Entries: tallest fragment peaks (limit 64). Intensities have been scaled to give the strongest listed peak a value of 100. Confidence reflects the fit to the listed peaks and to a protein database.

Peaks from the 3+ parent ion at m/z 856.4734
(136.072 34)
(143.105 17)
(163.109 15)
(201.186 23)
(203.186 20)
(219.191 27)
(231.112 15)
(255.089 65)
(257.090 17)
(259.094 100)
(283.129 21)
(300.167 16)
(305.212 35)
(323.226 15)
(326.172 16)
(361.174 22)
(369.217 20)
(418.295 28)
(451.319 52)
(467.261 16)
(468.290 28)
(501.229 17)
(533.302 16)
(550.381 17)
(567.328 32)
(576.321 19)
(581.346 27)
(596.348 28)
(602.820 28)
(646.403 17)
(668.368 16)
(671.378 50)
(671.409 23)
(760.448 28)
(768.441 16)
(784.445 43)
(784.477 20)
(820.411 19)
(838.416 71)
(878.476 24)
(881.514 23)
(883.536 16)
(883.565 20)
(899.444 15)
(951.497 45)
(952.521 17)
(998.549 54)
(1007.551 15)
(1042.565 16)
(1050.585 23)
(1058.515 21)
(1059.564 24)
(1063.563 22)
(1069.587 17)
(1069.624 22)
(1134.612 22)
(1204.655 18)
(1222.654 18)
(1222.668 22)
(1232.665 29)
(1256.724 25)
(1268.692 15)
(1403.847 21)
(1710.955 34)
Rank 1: (itraq8)-EM(ox)ASVLLSALYADVISPAQIR - 0.90
PTMs: an iTRAQ 8-plex tag on the N-terminus and oxidation on M2 | Formula: C107[13C]7H191N28[15N]O35S | Calculated monoisotopic mass: 2566.3983 Da | Bond coverage: 9 of 20 | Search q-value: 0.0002 | Observed mass: 2566.398 Da | Stretches of unproven order: E1-V5, L7-A9, S16-R21
Interpreted peaks: 136.072 [imm(Y)], 305.212 [whole tag], 567.328 [y5-17], 671.378 [y6], 784.477 [y7], 820.411 [b5-18], 838.416 [b5], 883.536 [y8], 951.497 [b6], 998.549 [y9], 1069.587 [y10], 1204.655 [b9-18], 1222.668 [b9], 1232.665 [y11]

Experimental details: The analysed material came from Arachis hypogaea. The sample: run type: fraction series; material: shell; extract: high-pH reversed-phase peptide fraction; itraq channels: mixed treatment conditions. The protein sample was treated with trypsin for digestion. Spectrometer: TripleTOF 5600.